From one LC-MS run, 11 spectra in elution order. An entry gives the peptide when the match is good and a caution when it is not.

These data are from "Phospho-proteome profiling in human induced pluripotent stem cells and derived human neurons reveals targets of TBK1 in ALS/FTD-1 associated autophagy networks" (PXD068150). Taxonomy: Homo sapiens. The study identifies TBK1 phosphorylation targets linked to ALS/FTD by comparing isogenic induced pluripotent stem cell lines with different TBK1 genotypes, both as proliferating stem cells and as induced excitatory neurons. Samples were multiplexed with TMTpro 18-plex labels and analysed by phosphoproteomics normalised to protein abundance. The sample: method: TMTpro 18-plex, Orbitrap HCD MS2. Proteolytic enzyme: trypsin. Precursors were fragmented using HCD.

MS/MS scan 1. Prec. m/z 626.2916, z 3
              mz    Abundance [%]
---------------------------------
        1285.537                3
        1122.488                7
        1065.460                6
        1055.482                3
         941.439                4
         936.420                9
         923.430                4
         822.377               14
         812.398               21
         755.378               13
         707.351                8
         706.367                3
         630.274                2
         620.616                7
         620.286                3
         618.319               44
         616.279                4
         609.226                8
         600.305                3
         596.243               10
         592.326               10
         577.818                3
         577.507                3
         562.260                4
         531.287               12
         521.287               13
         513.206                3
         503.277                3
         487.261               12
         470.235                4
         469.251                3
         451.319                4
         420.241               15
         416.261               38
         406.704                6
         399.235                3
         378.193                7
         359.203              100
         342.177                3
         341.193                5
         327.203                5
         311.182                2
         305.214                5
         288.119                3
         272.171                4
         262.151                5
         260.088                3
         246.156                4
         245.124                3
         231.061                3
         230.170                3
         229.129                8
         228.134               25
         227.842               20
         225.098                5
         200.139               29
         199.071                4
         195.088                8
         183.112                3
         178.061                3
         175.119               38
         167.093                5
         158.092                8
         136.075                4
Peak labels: 158.092 is y1-NH3; 167.093 is int GH-CO; 175.119 is y1; 195.088 is int GH; 225.098 is int HS; 229.129 is y2-NH3; 231.061 is int N(deam)D; 246.156 is y2; 260.088 is int SDG; 288.119 is int TAN(deam); 305.214 is cleaved tag; 378.193 is y7²⁺; 399.235 is y4-NH3; 406.704 is y8²⁺; 416.261 is y4; 420.241 is b1; 503.277 is b2-H2O; 521.287 is b2; 531.287 is y5; 592.326 is b3; 600.305 is y6-H2O; 618.319 is y6; 620.286 is precursor-H2O³⁺; 620.616 is precursor-NH3³⁺; 630.274 is b9²⁺; 707.351 is b4; 755.378 is y7; 812.398 is y8; 822.377 is b5; 923.430 is y9-H2O; 936.420 is b6; 941.439 is y9; 1055.482 is y10; 1065.460 is b7; 1122.488 is b8; 1285.537 is y12
Peptide call: (tmtpro)-DTAN(deam)DNEGHSDGLAR
Probability correct: 98%
PTMs: a TMTpro tag on the N-terminus and deamidation on N4
Calculated mass: 1875.8520 Da
Error: +0.5 ppm
Species: Homo sapiens

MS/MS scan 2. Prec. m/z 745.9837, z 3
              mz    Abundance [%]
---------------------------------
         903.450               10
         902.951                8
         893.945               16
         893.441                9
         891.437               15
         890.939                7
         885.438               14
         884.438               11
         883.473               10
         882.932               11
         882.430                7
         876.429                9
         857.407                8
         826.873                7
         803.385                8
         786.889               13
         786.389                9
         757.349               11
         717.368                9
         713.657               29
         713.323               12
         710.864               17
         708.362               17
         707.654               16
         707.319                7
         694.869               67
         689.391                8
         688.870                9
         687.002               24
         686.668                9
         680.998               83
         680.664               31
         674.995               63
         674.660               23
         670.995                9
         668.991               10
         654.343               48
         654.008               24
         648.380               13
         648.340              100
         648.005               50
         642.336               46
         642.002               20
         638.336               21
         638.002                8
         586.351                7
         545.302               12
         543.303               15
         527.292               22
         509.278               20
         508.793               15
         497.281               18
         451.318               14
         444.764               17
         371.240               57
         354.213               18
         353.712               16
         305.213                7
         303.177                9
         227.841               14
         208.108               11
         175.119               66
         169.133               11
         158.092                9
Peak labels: 158.092 is y1-NH3; 175.119 is y1; 305.213 is cleaved tag; 353.712 is b4²⁺; 354.213 is y3-NH3; 371.240 is y3; 444.764 is b6-H3PO4²⁺; 508.793 is b7-H3PO4²⁺; 527.292 is y5-H3PO4; 689.391 is b4-NH3; 713.323 is precursor-H3PO4³⁺; 713.657 is precursor-H3PO4³⁺ iso1; 757.349 is b11-H3PO4²⁺; 857.407 is y8-H3PO4
Peptide call: (tmtpro)-SSARLS(ph)QS(ph)SQDSS(ph)PVR
Probability correct: 60%
Also possible: (tmtpro)-SSARLS(ph)QS(ph)SQDS(ph)SPVR (confidence 10%); (tmtpro)-SSARLS(ph)QSS(ph)QDSS(ph)PVR (confidence 10%)
The site of the modification is ambiguous.

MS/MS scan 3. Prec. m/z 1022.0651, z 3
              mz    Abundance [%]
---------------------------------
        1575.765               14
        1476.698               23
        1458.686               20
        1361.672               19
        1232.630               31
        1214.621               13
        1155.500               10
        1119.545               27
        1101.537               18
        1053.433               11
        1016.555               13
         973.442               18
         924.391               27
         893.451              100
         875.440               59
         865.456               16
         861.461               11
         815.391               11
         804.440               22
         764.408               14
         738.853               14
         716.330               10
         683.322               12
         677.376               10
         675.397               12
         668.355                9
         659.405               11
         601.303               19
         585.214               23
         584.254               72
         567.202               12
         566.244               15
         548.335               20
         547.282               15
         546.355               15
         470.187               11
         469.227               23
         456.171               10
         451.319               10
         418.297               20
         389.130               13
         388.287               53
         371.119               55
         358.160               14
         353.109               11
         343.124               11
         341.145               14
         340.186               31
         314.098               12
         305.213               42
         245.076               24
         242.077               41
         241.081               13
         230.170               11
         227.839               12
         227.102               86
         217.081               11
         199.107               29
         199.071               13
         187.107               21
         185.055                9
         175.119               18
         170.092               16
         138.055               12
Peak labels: 175.119 is y1; 305.213 is cleaved tag; 418.297 is b1; 546.355 is b2; 601.303 is y6-CH4SO; 675.397 is b3; 716.330 is y7-CH4SO; 804.440 is b4; 861.461 is b5
Peptide call: (tmtpro)-LQEEGGGS(ph)DEEETGS(ph)PSEDGM(ox)QSAR at M+2
Probability correct: 25%
Also possible: (tmtpro)-LQEEGGGSDEEETGS(ph)PS(ph)EDGM(ox)QSAR at M+2 (confidence 10%); (tmtpro)-LQEEGGGS(ph)DEEET(ph)GSPSEDGM(ox)QSAR at M+2 (confidence 5%); (tmtpro)-LQEEGGGSDEEET(ph)GS(ph)PSEDGM(ox)QSAR at M+2 (confidence 5%)
The site of the modification is ambiguous.

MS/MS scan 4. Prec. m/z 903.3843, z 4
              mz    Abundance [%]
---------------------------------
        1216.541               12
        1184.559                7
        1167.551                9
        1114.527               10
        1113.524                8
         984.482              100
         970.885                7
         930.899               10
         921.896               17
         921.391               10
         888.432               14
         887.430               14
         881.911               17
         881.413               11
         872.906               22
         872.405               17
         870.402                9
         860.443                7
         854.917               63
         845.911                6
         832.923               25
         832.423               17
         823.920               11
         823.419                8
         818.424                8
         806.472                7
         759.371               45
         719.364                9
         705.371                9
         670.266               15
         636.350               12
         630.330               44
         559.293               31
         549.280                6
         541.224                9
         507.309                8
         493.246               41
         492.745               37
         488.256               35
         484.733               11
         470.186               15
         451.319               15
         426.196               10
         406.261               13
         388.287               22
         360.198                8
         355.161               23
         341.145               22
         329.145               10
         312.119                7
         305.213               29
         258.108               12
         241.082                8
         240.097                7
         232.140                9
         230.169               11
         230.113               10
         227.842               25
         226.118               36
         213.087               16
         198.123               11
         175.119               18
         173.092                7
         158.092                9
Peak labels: 158.092 is y1-NH3; 175.119 is y1; 232.140 is y2; 305.213 is cleaved tag; 329.145 is int QEA; 341.145 is int PDQ; 355.161 is int EPQ; 360.198 is y3; 406.261 is b1; 426.196 is int AEPQ; 470.186 is int PDQE; 488.256 is y5; 492.745 is y10²⁺; 493.246 is y10²⁺ iso1; 507.309 is b2; 541.224 is int PDQEA; 559.293 is y6; 630.330 is y7; 636.350 is b3; 670.266 is int PDQEAE; 705.371 is b4-H3PO4; 759.371 is y8; 870.402 is y9-NH3; 887.430 is y9; 888.432 is y9 iso1; 984.482 is y10; 1113.524 is y11; 1114.527 is y11 iso1; 1184.559 is y12
Peptide call: (tmtpro)-TTES(ph)GS(ph)DS(ph)ESK(tmtpro)PDQEAEPQEAAGAQGR
Probability correct: 35%
Also possible: (tmtpro)-TTES(ph)GSDS(ph)ES(ph)K(tmtpro)PDQEAEPQEAAGAQGR (confidence 30%); (tmtpro)-TTES(ph)GS(ph)DSES(ph)K(tmtpro)PDQEAEPQEAAGAQGR (confidence 25%); (tmtpro)-TTESGS(ph)DS(ph)ES(ph)K(tmtpro)PDQEAEPQEAAGAQGR (confidence 5%)
The site of the modification is ambiguous.
Species: Homo sapiens

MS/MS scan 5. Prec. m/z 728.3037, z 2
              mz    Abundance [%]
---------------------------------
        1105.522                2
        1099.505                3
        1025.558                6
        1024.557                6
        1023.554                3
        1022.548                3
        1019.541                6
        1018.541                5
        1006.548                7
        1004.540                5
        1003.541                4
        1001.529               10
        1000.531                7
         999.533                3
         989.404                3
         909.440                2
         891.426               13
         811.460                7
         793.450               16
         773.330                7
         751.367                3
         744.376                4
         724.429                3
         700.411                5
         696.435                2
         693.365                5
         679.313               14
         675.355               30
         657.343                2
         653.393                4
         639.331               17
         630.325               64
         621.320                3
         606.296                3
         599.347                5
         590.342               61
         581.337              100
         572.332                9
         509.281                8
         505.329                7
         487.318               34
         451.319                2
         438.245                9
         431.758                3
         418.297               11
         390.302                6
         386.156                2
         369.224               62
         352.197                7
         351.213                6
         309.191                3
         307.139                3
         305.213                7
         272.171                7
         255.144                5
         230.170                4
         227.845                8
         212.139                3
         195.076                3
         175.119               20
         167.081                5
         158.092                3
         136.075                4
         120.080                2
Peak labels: 158.092 is y1-NH3; 175.119 is y1; 255.144 is y2-NH3; 272.171 is y2; 305.213 is cleaved tag; 351.213 is y3-H2O; 352.197 is y3-NH3; 369.224 is y3; 390.302 is a1; 418.297 is b1; 438.245 is y4-H3PO4; 487.318 is b2-H3PO4; 509.281 is y5-H3PO4; 679.313 is precursor-H3PO4²⁺; 751.367 is b4-H3PO4; 773.330 is y7-H3PO4; 989.404 is b6-H3PO4
Peptide call: (tmtpro)-LS(ph)PS(ph)AS(ph)PPR
Probability correct: 98%
PTMs: a TMTpro tag on the N-terminus, phosphorylation on S2, phosphorylation on S4 and phosphorylation on S6
Calculated mass: 1454.5934 Da
Error: -0.4 ppm
Species: Homo sapiens

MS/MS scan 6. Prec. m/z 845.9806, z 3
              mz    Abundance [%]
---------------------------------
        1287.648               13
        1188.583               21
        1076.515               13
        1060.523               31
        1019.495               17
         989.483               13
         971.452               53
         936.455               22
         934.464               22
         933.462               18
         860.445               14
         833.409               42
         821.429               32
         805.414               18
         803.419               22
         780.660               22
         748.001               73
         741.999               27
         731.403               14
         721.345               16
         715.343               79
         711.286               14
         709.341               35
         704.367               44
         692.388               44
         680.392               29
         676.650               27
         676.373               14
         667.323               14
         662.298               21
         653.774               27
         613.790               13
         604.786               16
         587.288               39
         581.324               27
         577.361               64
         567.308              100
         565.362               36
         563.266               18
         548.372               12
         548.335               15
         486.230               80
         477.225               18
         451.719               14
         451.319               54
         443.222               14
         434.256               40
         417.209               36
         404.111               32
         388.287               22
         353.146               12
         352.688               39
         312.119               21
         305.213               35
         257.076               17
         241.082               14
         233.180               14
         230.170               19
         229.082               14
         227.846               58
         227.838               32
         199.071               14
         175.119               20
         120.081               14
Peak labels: 120.081 is immonium F; 305.213 is cleaved tag; 352.688 is b3²⁺; 417.209 is b4²⁺; 451.719 is b5-H3PO4²⁺; 567.308 is b2; 577.361 is y3-H3PO4; 676.373 is a3; 692.388 is y4-H3PO4; 704.367 is b3; 805.414 is a4; 821.429 is y5-H3PO4; 833.409 is b4; 936.455 is y6-H3PO4
Peptide call: (tmtpro)-FDHES(ph)S(ph)PGT(ph)DEDK(tmtpro)S(ph)G
Probability correct: 98%
PTMs: a TMTpro tag on the N-terminus, phosphorylation on S5, phosphorylation on S6, phosphorylation on T9, a TMTpro tag on K13 and phosphorylation on S14
Calculated mass: 2534.9179 Da
Error: +0.8 ppm
Species: Homo sapiens

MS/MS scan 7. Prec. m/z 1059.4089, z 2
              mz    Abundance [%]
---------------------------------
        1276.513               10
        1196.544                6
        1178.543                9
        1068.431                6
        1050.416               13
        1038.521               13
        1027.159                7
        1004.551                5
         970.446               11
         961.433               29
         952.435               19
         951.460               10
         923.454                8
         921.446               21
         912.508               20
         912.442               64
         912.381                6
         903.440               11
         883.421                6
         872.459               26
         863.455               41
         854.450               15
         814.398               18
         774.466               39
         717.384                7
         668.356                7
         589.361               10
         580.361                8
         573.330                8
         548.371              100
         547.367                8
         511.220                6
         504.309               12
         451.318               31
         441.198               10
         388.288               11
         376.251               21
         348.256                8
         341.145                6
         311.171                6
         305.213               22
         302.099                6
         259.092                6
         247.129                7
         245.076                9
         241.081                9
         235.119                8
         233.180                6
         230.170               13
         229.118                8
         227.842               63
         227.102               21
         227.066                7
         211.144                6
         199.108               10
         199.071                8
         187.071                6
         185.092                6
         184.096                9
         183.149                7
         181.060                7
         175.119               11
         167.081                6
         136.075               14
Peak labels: 305.213 is cleaved tag; 348.256 is a1; 376.251 is b1; 451.318 is y1; 504.309 is b2; 548.371 is y2; 573.330 is b3-H3PO4; 774.466 is y4; 912.381 is b6-H3PO4; 923.454 is y5-H2O
Peptide call: (tmtpro)-AQS(ph)GS(ph)DS(ph)S(ph)PEPK(tmtpro)
Probability correct: 85%
PTMs: a TMTpro tag on the N-terminus, phosphorylation on S3, phosphorylation on S5, phosphorylation on S7, phosphorylation on S8 and a TMTpro tag on K12
Calculated mass: 2116.8055 Da
Error: -1.1 ppm
Species: Homo sapiens

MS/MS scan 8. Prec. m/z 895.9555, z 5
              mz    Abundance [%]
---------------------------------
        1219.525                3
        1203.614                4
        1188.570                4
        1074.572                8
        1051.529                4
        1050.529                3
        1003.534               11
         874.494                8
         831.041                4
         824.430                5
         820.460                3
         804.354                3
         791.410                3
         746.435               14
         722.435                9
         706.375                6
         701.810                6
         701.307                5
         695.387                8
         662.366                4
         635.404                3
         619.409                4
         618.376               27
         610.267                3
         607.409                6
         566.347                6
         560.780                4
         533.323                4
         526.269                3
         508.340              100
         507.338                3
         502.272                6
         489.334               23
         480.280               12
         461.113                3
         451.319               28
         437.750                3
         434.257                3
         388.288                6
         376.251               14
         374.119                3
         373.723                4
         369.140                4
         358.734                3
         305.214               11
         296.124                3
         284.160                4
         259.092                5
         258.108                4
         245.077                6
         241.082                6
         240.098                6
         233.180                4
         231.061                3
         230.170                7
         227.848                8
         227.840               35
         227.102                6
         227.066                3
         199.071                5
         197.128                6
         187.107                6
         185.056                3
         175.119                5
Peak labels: 227.066 is int DE-H2O; 231.061 is int DD; 240.098 is int EQ-H2O; 241.082 is int EE-H2O; 245.077 is int DE; 258.108 is int EQ; 259.092 is int EE; 305.214 is cleaved tag; 374.119 is int DEE; 376.251 is b1; 451.319 is y1; 461.113 is int DDDD; 489.334 is b2; 508.340 is y2; 607.409 is y3; 618.376 is b3; 722.435 is y4; 746.435 is b4; 874.494 is b5; 1003.534 is b6; 1074.572 is b7; 1203.614 is b8
Peptide call: (tmtpro)-ALEQQEAES(ph)DS(ph)S(ph)DT(ph)EEK(tmtpro)DDDDDDEEDVGK(tmtpro)
Probability correct: 70%

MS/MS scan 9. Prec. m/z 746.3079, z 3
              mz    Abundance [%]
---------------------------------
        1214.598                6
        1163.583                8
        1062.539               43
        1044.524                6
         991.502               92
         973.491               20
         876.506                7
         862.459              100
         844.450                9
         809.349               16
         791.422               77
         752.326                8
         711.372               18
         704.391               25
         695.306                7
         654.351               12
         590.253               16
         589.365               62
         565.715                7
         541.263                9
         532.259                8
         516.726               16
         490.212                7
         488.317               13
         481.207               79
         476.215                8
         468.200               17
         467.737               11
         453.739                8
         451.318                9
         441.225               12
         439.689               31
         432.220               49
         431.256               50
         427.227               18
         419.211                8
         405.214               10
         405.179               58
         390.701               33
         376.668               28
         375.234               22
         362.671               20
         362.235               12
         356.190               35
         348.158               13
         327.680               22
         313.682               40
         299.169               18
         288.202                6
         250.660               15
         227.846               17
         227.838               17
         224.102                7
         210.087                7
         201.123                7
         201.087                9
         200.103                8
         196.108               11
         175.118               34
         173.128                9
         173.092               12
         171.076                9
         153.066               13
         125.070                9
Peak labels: 173.092 is int TA; 173.128 is int LS-CO; 175.118 is y1; 201.087 is int AE; 201.123 is int LS; 288.202 is y2; 362.235 is b1; 375.234 is y3; 431.256 is b2-H3PO4; 488.317 is y4; 589.365 is y5; 695.306 is b4-H3PO4; 704.391 is y6; 752.326 is b5-H3PO4; 791.422 is y7; 809.349 is b6-H3PO4; 844.450 is y8-H2O; 862.459 is y8; 973.491 is y9-H2O; 991.502 is y9; 1044.524 is y10-H2O; 1062.539 is y10; 1163.583 is y11
Peptide call: (tmtpro)-GS(ph)PS(ph)GGS(ph)TAEASDTLSIR
Probability correct: 90%
Also possible: (tmtpro)-GS(ph)PS(ph)GGST(ph)AEASDTLSIR (confidence 5%)
The site of the modification is ambiguous.
PTMs: a TMTpro tag on the N-terminus, phosphorylation on S2, phosphorylation on S4 and phosphorylation on S7
Calculated mass: 2235.9024 Da
Error: -0.2 ppm
Species: Homo sapiens

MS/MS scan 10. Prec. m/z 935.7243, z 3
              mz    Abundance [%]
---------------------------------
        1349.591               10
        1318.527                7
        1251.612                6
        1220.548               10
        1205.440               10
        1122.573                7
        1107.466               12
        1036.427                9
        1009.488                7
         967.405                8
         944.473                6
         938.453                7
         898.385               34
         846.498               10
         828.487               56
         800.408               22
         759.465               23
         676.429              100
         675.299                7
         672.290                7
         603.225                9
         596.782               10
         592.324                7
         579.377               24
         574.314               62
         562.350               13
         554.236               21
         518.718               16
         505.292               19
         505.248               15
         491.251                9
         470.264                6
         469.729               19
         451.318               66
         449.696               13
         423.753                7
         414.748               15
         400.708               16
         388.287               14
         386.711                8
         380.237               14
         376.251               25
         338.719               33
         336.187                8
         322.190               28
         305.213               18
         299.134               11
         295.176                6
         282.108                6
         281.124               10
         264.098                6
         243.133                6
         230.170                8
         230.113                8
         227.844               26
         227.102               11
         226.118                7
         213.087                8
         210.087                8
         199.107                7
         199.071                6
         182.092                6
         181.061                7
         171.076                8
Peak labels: 199.107 is int PE-CO; 226.118 is int PQ; 227.102 is int PE; 230.113 is int TQ; 243.133 is int IE; 305.213 is cleaved tag; 338.719 is y3²⁺; 376.251 is b1; 380.237 is y4-H3PO4²⁺; 423.753 is y5-H3PO4²⁺; 451.318 is y1; 505.292 is b2; 562.350 is y2-NH3; 574.314 is b3-H3PO4; 579.377 is y2; 672.290 is b3; 676.429 is y3; 759.465 is y4-H3PO4; 800.408 is b5-H3PO4; 846.498 is y5-H3PO4; 898.385 is b5; 944.473 is y5; 967.405 is b6-H3PO4; 1205.440 is b8-H3PO4; 1318.527 is b9-H3PO4
Peptide call: (tmtpro)-AES(ph)PES(ph)S(ph)AIESTQST(ph)PQK(tmtpro)
Probability correct: 95%
PTMs: a TMTpro tag on the N-terminus, phosphorylation on S3, phosphorylation on S6, phosphorylation on S7, phosphorylation on T15 and a TMTpro tag on K18
Calculated mass: 2804.1494 Da
Error: +0.6 ppm
Species: Homo sapiens

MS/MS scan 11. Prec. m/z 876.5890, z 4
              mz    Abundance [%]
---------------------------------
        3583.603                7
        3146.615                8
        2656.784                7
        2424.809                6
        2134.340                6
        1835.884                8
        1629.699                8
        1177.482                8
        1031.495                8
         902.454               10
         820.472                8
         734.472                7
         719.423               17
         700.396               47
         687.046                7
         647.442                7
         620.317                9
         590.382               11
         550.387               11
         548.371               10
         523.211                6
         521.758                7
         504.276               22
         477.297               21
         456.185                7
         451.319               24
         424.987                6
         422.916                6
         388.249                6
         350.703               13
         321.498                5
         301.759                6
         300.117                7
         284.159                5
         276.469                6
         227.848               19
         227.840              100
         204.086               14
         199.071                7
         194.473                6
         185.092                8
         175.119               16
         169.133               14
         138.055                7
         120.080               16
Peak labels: 175.119 is y1; 284.159 is int PVS; 300.117 is int SDP; 350.703 is y6²⁺; 477.297 is b2; 504.276 is y4; 590.382 is b3; 700.396 is y6; 719.423 is b4; 820.472 is b5; 902.454 is y8; 1031.495 is y9
Peptide call: (tmtpro)-TALETES(ph)QDS(ph)AEPS(ph)GS(ph)EEESDPVSLER
Probability correct: 70%